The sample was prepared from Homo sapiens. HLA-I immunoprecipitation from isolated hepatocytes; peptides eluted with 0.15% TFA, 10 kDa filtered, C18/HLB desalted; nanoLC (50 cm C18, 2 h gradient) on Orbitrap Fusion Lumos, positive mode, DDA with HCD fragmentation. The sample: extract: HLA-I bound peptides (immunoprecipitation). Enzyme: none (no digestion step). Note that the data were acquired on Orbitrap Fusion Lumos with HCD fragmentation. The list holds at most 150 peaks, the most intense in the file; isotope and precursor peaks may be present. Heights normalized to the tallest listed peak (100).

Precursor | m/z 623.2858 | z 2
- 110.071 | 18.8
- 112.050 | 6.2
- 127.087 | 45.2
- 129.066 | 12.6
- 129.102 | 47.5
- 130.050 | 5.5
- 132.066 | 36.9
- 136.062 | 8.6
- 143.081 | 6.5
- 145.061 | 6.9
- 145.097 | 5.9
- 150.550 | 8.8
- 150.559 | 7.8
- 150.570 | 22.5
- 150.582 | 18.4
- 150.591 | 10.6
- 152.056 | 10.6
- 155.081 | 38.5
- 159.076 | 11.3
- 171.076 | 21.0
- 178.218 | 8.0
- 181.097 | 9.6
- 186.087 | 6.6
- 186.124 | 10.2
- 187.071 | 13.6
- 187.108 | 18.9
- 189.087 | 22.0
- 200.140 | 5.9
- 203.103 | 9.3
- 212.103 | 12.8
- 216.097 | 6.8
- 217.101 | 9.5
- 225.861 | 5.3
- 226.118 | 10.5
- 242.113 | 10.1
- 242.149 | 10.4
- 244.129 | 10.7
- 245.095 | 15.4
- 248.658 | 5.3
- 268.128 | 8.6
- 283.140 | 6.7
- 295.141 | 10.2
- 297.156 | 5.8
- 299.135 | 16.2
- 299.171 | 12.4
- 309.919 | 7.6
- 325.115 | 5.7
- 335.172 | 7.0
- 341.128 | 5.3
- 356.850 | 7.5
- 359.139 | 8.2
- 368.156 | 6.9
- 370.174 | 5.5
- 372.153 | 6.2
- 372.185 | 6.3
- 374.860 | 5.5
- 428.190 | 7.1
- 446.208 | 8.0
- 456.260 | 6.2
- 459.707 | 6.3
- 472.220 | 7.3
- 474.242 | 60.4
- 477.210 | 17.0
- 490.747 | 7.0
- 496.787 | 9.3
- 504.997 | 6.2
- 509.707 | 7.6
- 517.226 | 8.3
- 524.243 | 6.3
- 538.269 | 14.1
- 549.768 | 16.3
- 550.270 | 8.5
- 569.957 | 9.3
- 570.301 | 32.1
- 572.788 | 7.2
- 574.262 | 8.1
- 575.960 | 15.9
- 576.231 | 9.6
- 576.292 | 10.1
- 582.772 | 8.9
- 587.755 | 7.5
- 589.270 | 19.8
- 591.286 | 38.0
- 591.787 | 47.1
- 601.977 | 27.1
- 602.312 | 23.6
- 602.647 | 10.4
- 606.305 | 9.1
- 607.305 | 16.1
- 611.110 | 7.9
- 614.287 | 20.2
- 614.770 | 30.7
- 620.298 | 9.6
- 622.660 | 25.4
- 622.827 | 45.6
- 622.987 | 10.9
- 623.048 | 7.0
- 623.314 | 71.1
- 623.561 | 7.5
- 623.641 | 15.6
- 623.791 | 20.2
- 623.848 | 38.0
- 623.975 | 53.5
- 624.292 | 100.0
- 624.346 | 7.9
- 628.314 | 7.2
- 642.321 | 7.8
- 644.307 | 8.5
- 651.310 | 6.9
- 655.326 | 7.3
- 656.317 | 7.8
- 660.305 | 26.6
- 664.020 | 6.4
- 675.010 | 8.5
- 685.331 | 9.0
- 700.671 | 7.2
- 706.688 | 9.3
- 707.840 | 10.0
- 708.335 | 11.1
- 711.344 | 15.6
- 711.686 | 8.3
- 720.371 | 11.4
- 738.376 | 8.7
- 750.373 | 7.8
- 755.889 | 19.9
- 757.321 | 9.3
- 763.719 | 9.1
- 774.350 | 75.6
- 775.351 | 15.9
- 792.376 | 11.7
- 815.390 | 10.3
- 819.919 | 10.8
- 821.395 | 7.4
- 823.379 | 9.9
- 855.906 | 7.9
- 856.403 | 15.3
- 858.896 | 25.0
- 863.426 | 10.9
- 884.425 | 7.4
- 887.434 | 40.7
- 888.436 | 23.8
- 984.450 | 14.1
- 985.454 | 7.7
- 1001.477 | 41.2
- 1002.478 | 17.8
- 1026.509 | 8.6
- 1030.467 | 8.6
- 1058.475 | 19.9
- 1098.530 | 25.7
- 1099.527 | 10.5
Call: M(ox)PNLNADQRNG
Chance of being right: 0.99
Alternative assignments: none
Monoisotopic mass: 1244.5568 Da; Error: +0.2 ppm; Cleavages seen: 7 of 10; Organism: Staphylococcus aureus; Observed mass: 1244.557 Da; Order taken from the database: Q8-G11
Matched peaks: 774.350 y7, 474.242 y4, 591.787 precursor-64(2+) 13C, 1001.477 y9, 887.434 y8, 591.286 precursor-64(2+), 614.770 precursor-17(2+), 660.305 y6, 1098.530 y10, 888.436 y8 13C, 614.287 precursor-18(2+), 589.270 y5, 1002.478 y9 13C, 549.768 y10(2+), 775.351 y7 13C, 245.095 b2, 984.450 y9-17, 299.171 internal LNA, 708.335 b7-64, 1099.527 y10 13C, 295.141 y5(2+), 181.097 b2-64, 217.101 a2, 757.321 y7-17, 550.270 y10(2+) 13C, 359.139 b3, 985.454 y9-17 13C, 472.220 b4, 341.128 b3-18